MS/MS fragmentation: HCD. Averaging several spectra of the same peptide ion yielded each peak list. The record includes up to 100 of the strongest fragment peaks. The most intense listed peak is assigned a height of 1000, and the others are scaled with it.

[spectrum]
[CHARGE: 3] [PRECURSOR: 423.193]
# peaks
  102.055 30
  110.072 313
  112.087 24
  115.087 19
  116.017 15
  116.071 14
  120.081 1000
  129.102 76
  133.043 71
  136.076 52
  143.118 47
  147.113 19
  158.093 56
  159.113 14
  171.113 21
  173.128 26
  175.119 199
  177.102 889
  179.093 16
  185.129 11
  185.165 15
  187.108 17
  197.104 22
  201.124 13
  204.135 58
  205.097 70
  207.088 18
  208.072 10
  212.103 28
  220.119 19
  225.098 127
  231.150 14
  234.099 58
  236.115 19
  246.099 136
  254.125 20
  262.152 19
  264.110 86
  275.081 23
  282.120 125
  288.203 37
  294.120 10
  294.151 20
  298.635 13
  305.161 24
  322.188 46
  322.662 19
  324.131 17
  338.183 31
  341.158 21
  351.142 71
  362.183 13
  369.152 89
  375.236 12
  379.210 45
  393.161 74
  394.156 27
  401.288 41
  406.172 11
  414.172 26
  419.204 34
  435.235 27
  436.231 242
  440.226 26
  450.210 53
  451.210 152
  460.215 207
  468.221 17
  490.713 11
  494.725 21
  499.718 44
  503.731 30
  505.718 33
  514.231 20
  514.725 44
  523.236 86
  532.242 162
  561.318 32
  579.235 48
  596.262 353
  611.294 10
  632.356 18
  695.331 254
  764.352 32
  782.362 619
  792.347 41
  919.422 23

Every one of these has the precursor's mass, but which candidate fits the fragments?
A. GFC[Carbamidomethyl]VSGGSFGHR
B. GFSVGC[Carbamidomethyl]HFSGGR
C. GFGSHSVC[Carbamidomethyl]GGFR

C, sequence GFGSHSVC[Carbamidomethyl]GGFR. How many b and y ions does each candidate match? 3 for A, 3 for B and 13 for C.

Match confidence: firm, 99%
Peak assignments: {"120.08": "Imm-F", "177.10": "a2", "782.36": "y7", "596.26": "y5", "110.07": "Imm-H", "695.33": "y6", "436.23": "y4", "460.22": "y8++", "175.12": "y1", "532.24": "y10++", "451.21": "y8-H2O++", "225.10": "int SH", "282.12": "int GSH", "369.15": "int GSHS", "523.24": "y10-H2O++", "264.11": "int GSH-H2O", "133.04": "Imm-C(cam)", "205.10": "b2", "158.09": "y1-NH3", "579.24": "y5-NH3", "322.19": "y2", "379.21": "y3", "419.20": "y4-NH3", "764.35": "y7-H2O", "503.73": "y9++", "112.09": "Imm-R-NH3", "305.16": "y2-NH3", "919.42": "y8", "275.08": "int C[Carbamidomethyl]GG", "197.10": "int SH-CO", "494.73": "y9-H2O++", "207.09": "int SH-H2O", "187.11": "int SV", "159.11": "int SV-CO", "298.64": "y5++", "362.18": "y3-NH3"}